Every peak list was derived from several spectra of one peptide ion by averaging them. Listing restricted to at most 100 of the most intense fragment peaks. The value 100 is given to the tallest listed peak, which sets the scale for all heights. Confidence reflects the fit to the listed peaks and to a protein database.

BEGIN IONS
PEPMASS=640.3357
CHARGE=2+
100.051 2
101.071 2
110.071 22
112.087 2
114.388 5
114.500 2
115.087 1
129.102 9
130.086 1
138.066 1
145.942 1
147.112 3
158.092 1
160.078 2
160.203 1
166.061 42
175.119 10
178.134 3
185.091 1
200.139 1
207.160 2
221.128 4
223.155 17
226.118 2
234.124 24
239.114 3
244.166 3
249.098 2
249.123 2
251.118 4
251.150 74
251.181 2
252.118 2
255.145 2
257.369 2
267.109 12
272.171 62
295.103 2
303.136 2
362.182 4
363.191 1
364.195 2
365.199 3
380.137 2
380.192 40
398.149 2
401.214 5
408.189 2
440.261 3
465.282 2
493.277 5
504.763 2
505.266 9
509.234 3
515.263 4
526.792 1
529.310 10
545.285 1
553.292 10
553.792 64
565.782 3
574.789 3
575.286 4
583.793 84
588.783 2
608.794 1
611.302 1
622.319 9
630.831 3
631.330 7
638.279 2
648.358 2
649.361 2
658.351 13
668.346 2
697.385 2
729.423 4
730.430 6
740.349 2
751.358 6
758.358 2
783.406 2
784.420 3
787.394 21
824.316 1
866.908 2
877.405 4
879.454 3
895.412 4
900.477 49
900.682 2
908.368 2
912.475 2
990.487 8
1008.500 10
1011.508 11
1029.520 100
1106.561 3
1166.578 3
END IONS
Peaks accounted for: 175.12 y1; 272.17 y2; 401.21 y3; 529.31 y4; 658.35 y5; 787.39 y6; 900.48 y7; 1029.52 y8; 515.26 y8^2; 1166.58 y9; 583.79 y9^2; 251.15 b2; 380.19 b3; 493.28 b4; 622.32 b5; 751.36 b6; 879.45 b7; 1008.50 b8; 158.09 y1-NH3; 255.15 y2-NH3; 1011.51 y8-H2O; 574.79 y9-H2O^2; 362.18 b3-H2O; 990.49 b8-H2O; 223.16 a2; 465.28 a4; 631.33 prec-H2O^2; 239.11 internal HE-CO; 249.10 internal HE-H2O; 267.11 internal HE; 509.23 internal HELE; 110.07 immonium H; 112.09 immonium R-NH3; 363.19 b3-H2O M+1; 575.29 y9-H2O^2 M+1
Likeliest peptide: IHELEEKEPR
Certainty: 99%
PTMs: none; Monoisotopic mass: 1278.6568 Da; Share of listed intensity explained: 68%; Cleavages seen: 9 of 9; Order not shown by the fragments: none

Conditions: Species sampled: Escherichia coli. Fragmentation mode: HCD.